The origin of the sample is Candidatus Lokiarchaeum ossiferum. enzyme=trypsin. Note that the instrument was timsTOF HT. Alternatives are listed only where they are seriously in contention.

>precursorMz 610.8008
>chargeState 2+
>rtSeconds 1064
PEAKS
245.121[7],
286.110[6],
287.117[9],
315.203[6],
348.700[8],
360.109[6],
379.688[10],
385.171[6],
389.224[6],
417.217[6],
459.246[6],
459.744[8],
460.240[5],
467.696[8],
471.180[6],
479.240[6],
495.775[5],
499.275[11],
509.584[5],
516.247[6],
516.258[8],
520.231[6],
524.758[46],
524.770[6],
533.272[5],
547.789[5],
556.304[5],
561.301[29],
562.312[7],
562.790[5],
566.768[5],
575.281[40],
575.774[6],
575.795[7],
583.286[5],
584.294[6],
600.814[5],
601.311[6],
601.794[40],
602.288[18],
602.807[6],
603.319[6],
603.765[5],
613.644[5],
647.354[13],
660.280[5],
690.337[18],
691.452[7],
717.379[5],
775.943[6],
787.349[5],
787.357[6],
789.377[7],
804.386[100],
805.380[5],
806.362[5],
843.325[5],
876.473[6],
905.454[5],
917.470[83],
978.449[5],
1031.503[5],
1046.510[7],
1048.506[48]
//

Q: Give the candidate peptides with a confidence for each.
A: ATMLNEEREK, probability 0.99

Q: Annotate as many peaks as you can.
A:
mz,ion
389.224,a4
417.217,b4
459.246,y7^2
516.247,y8-17^2
524.758,y8^2
561.301,y4
566.768,y9-17^2
575.281,y9^2
601.794,prec-18^2
602.288,prec-17^2
690.337,y5
787.357,y6-17
804.386,y6
917.470,y7
1048.506,y8

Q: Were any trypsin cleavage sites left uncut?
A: The chain stayed uncut after R8, which makes 1.

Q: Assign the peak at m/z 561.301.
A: The ion observed at m/z 561.301 is y4. It represents the last 4 residues (EREK), charge 1+.

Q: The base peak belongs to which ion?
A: The peak at m/z 804.386 comes from y6, that is, the last 6 residues (NEEREK), charge 1+.